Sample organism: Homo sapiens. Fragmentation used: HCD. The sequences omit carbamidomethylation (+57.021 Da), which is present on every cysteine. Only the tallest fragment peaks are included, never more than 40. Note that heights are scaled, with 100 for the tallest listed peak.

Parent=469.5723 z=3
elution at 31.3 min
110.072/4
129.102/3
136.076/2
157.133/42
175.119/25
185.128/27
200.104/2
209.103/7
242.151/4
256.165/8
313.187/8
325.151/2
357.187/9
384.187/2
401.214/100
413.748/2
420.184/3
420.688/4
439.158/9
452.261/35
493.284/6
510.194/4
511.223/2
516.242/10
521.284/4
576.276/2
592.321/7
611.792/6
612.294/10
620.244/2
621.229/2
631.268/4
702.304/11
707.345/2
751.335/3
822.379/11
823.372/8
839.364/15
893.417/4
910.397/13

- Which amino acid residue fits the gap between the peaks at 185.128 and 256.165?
  For a gap of 71.037, the match is alanine (A), with residue mass 71.037.

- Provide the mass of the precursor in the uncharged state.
  M = (m/z − 1.00728) × 3 = 1405.695 Da.

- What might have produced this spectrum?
  LAALQAHADDPER
Confidence: high
Other candidates: -

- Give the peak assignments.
    401.214 y3
  157.133 a2
  185.128 b2
  175.119 y1
  839.364 y7
  910.397 y8
  702.304 y6
  516.242 y4
  439.158 int. HADD
  313.187 int. ALQ
  256.165 b3
  209.103 int. AH
  611.792 y11++
  110.072 imm. H
  242.151 int. LQ
  631.268 y5
  420.184 y7++
  576.276 y10++
  511.223 y9-NH3++
  384.187 y3-NH3
  200.104 int. QA

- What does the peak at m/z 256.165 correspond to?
  The ion at m/z 256.165 is b3, corresponding to the first 3 residues (LAA), charge 1+.

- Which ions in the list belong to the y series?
  y1, y3, y4, y5, y6, y7, y8, y10 and y11.